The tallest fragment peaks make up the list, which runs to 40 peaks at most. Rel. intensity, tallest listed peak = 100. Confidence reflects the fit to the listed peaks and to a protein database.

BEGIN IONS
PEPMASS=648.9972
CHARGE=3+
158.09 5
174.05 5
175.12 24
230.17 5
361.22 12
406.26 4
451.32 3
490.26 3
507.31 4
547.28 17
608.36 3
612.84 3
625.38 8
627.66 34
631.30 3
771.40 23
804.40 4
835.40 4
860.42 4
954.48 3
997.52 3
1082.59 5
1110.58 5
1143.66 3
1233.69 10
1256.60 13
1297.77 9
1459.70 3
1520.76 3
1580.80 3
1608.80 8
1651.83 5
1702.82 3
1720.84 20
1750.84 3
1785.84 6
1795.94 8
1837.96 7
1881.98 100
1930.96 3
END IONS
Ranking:
- [TMTpro]-TTTW[Dioxidation]QRPTM[Oxidation]ESVR (prob. 65%)
- [TMTpro]-TTTW[Dioxidation]QRP[Oxidation]TMESVR (prob. 25%)
The peaks do not settle the modification site.
Protein: NEDD4-like E3 ubiquitin-protein ligase WWP1 (Wwp1, Q8BZZ3) | Location: 402-414 | Taxon: Mus musculus
Matched peaks (best match):
158.09	y1-NH3
175.12	y1
361.22	y3
406.26	b1
490.26	y4
507.31	b2
547.28	b6-NH3^2
608.36	b3
627.66	parent-CH4SO^3
771.40	y7-CH4SO
835.40	y7
954.48	b5
1082.59	a6
1110.58	b6
1520.76	b10-CH4SO

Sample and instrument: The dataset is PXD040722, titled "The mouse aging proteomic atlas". The analysed material came from Mus musculus. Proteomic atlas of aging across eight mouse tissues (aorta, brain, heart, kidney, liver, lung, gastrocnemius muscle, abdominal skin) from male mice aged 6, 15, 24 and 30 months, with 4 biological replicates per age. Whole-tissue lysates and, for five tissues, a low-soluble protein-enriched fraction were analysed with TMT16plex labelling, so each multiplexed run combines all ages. Sample conditions: strain: C57BL/6J; genotype: wild type; mixed in run: ages 6, 15, 24 and 30 months. enzyme=trypsin. Run on Orbitrap Fusion Lumos.